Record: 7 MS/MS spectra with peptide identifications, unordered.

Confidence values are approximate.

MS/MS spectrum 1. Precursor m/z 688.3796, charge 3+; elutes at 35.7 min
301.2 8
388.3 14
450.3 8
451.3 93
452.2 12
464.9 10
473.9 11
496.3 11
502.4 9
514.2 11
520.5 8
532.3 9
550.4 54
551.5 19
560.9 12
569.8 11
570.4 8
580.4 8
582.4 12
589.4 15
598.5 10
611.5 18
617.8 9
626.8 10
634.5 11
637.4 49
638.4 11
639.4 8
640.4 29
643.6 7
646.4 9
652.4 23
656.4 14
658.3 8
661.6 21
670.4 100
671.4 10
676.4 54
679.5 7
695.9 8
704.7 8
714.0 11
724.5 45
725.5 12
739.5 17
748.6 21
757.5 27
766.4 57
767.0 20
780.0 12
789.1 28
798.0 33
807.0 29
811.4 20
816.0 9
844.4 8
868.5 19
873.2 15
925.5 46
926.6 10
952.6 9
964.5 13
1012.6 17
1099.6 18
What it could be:
- GSSSGGVK(+304.21)SSGGSSSVK(+304.21)	99%
Modifications: a TMTpro tag on K8 and a TMTpro tag on K17 | Protein's organism: Homo sapiens
Explained peaks: 451.3 = y1, 550.4 = y2, 637.4 = y3, 724.5 = y4, 811.4 = y5, 868.5 = y6, 925.5 = y7, 1012.6 = y8, 1099.6 = y9, 766.4 = y10²⁺, 816.0 = y11²⁺, 844.4 = y12²⁺, 873.2 = y13²⁺, 532.3 = b7, 964.5 = b8, 569.8 = b10²⁺, 598.5 = b11²⁺, 626.8 = b12²⁺, 670.4 = b13²⁺, 714.0 = b14²⁺, 301.2 = b4-H2O, 514.2 = b7-H2O, 473.9 = b8-H2O²⁺, 560.9 = b10-H2O²⁺, 589.4 = b11-H2O²⁺, 617.8 = b12-H2O²⁺, 704.7 = b14-H2O²⁺, 748.6 = b15-H2O²⁺, 798.0 = b16-H2O²⁺, 757.5 = b15²⁺ or y10-H2O²⁺, 807.0 = b16²⁺ or y11-H2O²⁺, 452.2 = y1 iso1, 551.5 = y2 iso1, 638.4 = y3 iso1, 725.5 = y4 iso1, 926.6 = y7 iso1

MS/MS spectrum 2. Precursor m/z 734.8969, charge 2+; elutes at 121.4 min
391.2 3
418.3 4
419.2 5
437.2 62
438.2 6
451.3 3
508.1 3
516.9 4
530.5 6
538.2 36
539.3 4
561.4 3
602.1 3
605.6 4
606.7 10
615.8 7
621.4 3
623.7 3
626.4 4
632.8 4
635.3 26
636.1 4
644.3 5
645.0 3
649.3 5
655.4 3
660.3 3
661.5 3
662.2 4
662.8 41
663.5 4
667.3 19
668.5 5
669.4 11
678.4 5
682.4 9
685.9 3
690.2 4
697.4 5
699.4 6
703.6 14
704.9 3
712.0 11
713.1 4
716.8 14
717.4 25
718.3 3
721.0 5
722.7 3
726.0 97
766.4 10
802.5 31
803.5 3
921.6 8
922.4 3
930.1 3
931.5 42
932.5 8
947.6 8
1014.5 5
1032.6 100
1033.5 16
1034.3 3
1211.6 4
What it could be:
- (+304.21)-LDGLVETPTGY	99%
Modifications: a TMTpro tag on the N-terminus | Protein's organism: Homo sapiens
Explained peaks: 437.2 = y4, 538.2 = y5, 667.3 = y6, 766.4 = y7, 418.3 = b1, 703.6 = b4, 802.5 = b5, 931.5 = b6, 1032.6 = b7, 419.2 = y4-H2O, 649.3 = y6-H2O, 1014.5 = b7-H2O, 726.0 = precursor-H2O²⁺, 438.2 = y4 iso1, 539.3 = y5 iso1, 668.5 = y6 iso1, 803.5 = b5 iso1, 932.5 = b6 iso1

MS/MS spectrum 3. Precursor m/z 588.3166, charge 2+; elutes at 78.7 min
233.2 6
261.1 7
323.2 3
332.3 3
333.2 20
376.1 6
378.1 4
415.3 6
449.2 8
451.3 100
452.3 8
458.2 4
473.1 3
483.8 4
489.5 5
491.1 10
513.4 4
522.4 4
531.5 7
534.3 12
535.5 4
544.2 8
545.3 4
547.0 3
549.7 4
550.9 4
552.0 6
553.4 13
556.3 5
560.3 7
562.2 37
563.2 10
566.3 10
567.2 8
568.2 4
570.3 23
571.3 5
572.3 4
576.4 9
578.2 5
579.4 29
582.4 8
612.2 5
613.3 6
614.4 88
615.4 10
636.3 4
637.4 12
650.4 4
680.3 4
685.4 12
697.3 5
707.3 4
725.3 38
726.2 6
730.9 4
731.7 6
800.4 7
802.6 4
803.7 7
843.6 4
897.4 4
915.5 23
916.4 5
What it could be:
- IFDDAYK(+304.21)	99%
Modifications: a TMTpro tag on K7 | Protein's organism: Homo sapiens
Explained peaks: 451.3 = y1, 614.4 = y2, 685.4 = y3, 800.4 = y4, 915.5 = y5, 458.2 = y5²⁺, 261.1 = b2, 376.1 = b3, 491.1 = b4, 562.2 = b5, 725.3 = b6, 897.4 = y5-H2O, 473.1 = b4-H2O, 544.2 = b5-H2O, 707.3 = b6-H2O, 233.2 = a2, 697.3 = a6, 579.4 = precursor-H2O²⁺, 452.3 = y1 iso1, 545.3 = b5-H2O iso1, 563.2 = b5 iso1, 615.4 = y2 iso1, 726.2 = b6 iso1, 916.4 = y5 iso1

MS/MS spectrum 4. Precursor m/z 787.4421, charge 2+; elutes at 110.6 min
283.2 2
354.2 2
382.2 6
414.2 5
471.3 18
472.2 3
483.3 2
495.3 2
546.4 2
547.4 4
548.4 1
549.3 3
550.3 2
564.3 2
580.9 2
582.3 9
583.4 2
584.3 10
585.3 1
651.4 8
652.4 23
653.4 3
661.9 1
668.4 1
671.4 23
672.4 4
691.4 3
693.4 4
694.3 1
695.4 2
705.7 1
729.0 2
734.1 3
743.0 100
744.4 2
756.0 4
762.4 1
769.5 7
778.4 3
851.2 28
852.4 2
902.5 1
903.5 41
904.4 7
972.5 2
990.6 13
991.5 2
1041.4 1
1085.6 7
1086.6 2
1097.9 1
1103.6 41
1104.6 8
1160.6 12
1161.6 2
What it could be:
- (+304.21)-EEQVISLGPQVA	90%
Modifications: a TMTpro tag on the N-terminus | Protein's organism: Homo sapiens
Explained peaks: 414.2 = y4, 471.3 = y5, 584.3 = y6, 671.4 = y7, 691.4 = b3, 903.5 = b5, 990.6 = b6, 1103.6 = b7, 1160.6 = b8, 1085.6 = b7-H2O, 778.4 = precursor-H2O²⁺, 472.2 = y5 iso1, 585.3 = y6 iso1, 672.4 = y7 iso1, 904.4 = b5 iso1, 991.5 = b6 iso1, 1104.6 = b7 iso1, 1161.6 = b8 iso1

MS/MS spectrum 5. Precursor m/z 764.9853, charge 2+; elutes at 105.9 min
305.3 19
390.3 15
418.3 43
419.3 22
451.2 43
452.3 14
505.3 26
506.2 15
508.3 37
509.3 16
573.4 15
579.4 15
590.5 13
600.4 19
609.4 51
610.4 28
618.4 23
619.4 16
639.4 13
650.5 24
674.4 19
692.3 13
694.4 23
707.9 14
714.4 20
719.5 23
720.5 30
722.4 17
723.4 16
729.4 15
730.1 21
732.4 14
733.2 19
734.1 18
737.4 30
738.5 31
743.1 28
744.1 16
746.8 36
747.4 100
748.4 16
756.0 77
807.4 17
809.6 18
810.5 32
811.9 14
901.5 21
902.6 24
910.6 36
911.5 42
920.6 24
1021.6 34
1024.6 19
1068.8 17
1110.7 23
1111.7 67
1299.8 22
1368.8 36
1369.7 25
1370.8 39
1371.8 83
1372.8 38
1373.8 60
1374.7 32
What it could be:
- (+304.21)-LSITSLTGK(+304.21) selected as M+1	99%
Modifications: a TMTpro tag on the N-terminus and a TMTpro tag on K9 | Protein's organism: Homo sapiens
Explained peaks: 451.2 = y1, 508.3 = y2, 609.4 = y3, 722.4 = y4, 809.6 = y5, 910.6 = y6, 1110.7 = y8, 418.3 = b1, 505.3 = b2, 618.4 = b3, 719.5 = b4, 600.4 = b3-H2O, 901.5 = b6-H2O, 390.3 = a1, 590.5 = a3, 452.3 = y1 iso1, 509.3 = y2 iso1

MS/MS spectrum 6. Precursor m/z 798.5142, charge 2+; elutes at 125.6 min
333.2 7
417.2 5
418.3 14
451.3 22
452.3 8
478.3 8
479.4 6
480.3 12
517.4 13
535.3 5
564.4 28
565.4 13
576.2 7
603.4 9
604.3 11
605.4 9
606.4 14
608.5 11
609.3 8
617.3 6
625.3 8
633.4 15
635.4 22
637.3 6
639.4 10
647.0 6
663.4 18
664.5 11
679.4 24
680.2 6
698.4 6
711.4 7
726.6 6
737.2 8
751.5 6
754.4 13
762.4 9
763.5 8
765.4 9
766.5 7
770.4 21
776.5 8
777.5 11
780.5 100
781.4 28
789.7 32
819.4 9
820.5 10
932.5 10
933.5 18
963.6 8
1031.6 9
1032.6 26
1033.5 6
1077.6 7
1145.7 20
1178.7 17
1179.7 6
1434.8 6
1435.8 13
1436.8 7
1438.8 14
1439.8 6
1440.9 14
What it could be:
- (+304.21)-ITNWLVLK(+304.21) selected as M+1	90%
- (+304.21)-ITN(+0.98)WLVLK(+304.21)	5%
Either deamidation, or the instrument picked a heavier isotope.
Modifications: a TMTpro tag on the N-terminus and a TMTpro tag on K8 | Protein's organism: Homo sapiens
Explained peaks for the leading candidate: 451.3 = y1, 564.4 = y2, 663.4 = y3, 776.5 = y4, 418.3 = b1, 633.4 = b3, 819.4 = b4, 932.5 = b5, 1031.6 = b6, 452.3 = y1 iso1, 565.4 = y2 iso1

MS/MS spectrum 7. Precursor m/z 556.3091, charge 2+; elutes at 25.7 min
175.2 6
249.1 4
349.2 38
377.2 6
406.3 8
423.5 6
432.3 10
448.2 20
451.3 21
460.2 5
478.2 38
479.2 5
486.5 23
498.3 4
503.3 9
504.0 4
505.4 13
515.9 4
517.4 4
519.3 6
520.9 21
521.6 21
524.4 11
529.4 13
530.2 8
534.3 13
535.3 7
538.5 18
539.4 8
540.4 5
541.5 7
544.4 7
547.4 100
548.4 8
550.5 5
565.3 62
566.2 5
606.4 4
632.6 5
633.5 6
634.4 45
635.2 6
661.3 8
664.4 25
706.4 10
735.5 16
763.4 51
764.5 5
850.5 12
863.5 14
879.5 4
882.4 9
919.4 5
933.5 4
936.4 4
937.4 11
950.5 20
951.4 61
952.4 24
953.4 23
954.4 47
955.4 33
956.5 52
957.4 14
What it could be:
- TM(+15.99)QAVNK(+304.21)	99%
Modifications: oxidation on M2 and a TMTpro tag on K7 | Protein's organism: Homo sapiens
Explained peaks: 451.3 = y1, 565.3 = y2, 664.4 = y3, 735.5 = y4, 863.5 = y5, 432.3 = y5²⁺, 249.1 = b2, 377.2 = b3, 448.2 = b4, 661.3 = b6, 349.2 = a3, 519.3 = a5, 566.2 = y2 iso1

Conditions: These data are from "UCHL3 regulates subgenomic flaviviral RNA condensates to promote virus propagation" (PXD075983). Biological source: Homo sapiens. Enzymatic digestion was performed using trypsin. Tandem mass spectra were obtained on Q Exactive HF by means of CID fragmentation. MS2 resolution: low (0.5 m/z tolerance).